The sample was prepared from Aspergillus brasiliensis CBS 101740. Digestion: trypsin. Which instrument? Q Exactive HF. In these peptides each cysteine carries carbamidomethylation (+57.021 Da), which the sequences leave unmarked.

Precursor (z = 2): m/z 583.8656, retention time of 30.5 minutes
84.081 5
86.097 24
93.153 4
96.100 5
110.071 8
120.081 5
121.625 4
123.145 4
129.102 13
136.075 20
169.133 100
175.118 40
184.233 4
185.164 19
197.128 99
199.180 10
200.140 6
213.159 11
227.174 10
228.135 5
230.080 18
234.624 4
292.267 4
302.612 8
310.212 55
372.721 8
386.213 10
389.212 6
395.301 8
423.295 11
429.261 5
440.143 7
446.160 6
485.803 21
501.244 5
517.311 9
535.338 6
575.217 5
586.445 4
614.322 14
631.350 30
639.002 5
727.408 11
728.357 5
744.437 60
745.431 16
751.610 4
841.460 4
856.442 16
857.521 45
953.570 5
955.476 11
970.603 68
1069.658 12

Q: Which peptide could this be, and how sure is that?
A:
1) PVLIINKVDR | near certain

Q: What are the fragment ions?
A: Imm-K-NH3 (84.081) | Imm-L/I (86.097) | a2 (169.133) | y1 (175.118) | VL-CO internal (185.164) | b2 (197.128) | LI-CO internal (199.180) | IN-CO internal (200.140) | VL internal (213.159) | LI internal (227.174) | IN internal (228.135) | b3 (310.212) | y6++ (372.721) | y3 (389.212) | a4 (395.301) | b4 (423.295) | y7++ (429.261) | y8++ (485.803) | y4 (517.311) | y9++ (535.338) | y5-NH3 (614.322) | y5 (631.350) | y6-NH3 (727.408) | y6 (744.437) | y7 (857.521) | y8-NH3 (953.570) | y8 (970.603)

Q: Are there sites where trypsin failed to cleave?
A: The missed-cleavage count is 1, with no cut after K7.

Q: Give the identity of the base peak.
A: The signal at m/z 169.133 corresponds to a2, namely the first 2 residues (PV), charge 1+, minus CO.